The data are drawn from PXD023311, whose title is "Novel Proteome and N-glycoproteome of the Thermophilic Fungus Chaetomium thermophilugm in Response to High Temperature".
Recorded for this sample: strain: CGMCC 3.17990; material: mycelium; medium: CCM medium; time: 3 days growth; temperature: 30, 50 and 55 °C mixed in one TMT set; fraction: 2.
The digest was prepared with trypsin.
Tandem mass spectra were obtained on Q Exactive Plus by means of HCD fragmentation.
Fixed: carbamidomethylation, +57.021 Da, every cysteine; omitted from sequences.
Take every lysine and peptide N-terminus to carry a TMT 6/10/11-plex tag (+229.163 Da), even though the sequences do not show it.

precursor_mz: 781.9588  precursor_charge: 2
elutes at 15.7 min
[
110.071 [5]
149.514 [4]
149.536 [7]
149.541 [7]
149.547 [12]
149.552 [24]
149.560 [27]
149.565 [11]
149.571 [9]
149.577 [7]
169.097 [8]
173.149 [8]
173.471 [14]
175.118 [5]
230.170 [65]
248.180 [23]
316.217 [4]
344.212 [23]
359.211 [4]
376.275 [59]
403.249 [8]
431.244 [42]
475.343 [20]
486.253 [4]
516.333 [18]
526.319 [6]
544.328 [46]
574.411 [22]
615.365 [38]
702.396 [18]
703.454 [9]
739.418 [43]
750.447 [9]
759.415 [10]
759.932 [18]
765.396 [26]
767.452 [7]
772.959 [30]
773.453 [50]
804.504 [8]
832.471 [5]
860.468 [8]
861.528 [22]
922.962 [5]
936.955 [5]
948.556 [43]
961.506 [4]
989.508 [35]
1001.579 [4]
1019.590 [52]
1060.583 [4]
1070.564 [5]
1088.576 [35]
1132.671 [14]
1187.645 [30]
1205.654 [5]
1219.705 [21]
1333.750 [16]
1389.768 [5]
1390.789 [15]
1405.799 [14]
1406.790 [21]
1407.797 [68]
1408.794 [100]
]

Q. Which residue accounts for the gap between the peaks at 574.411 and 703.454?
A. Measured gap 129.043 versus residue mass 129.043: a match to glutamate (E).

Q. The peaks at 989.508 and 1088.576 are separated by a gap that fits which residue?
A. Gap: 99.068 | Match: valine (V) | Residue mass: 99.068

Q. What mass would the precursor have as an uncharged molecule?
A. It is 1561.903 Da, since (m/z − 1.00728) × 2 gives that value.

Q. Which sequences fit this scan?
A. NSIASGTEVVK (99%)

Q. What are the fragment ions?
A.
376.28: y1
475.34: y2
574.41: y3
703.45: y4
804.50: y5
861.53: y6
948.56: y7
1019.59: y8
1132.67: y9
1219.71: y10
344.21: b1
431.24: b2
544.33: b3
615.37: b4
702.40: b5
759.42: b6
860.47: b7
989.51: b8
1088.58: b9
1187.65: b10
1001.58: y8-H2O
526.32: b3-H2O
1070.56: b9-H2O
316.22: a1
403.25: a2
516.33: a3
832.47: a7
1060.58: a9
772.96: precursor-H2O++
773.45: precursor-NH3++
230.17: whole tag

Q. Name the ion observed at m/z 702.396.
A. mz=702.396; ion=b5; description=the first 5 residues (NSIAS), charge 1+

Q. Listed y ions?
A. y1, y2, y3, y4, y5, y6, y7, y8, y9 and y10.

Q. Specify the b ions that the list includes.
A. b1, b2, b3, b4, b5, b6, b7, b8, b9 and b10.

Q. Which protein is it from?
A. Mucoidy inhibitor-like protein (CTHT_0030960, G0S473, Chaetomium thermophilum), residues 277 to 287.